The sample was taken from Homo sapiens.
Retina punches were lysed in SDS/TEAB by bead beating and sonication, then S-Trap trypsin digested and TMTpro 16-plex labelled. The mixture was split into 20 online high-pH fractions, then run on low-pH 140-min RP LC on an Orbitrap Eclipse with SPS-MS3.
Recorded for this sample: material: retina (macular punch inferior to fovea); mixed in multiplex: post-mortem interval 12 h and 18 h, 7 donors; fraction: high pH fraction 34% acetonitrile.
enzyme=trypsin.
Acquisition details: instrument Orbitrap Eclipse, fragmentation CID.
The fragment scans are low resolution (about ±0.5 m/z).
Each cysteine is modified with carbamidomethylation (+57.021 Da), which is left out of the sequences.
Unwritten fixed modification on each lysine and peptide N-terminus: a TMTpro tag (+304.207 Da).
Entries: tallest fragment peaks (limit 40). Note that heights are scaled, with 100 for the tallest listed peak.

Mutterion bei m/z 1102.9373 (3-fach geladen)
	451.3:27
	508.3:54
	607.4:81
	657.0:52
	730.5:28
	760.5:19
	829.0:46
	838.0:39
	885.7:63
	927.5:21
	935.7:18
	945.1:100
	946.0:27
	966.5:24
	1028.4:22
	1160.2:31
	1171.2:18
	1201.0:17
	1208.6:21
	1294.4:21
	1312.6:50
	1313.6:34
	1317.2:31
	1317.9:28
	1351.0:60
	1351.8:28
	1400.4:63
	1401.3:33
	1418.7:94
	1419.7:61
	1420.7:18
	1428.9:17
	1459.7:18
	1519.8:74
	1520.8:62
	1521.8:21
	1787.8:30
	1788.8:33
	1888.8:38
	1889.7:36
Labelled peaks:
mz,ion
451.3,y1
508.3,y2
607.4,y3
657.0,b10^2+
730.5,b11^2+
760.5,y11^2+
829.0,b13-H2O^2+
838.0,b13^2+
885.7,b14-H2O^2+
927.5,b5
945.1,b15^2+
966.5,y6
1028.4,b6
1171.2,b19^2+
1208.6,y8
1294.4,b21^2+
1312.6,b10
1313.6,b10 iso1
1351.0,b22^2+
1400.4,b23^2+
1418.7,y10
1419.7,y10 iso1
1428.9,b24^2+
1459.7,b11
1519.8,y11
1520.8,y11 iso1
1787.8,b14
1788.8,b14 iso1
1888.8,b15
1889.7,b15 iso1
Top hit: YVW[+31.9898]AATAGGVFQSITPIEIDMIVGK
ID confidence: medium
Close rivals: none in contention
Measured neutral mass: 3305.790 Da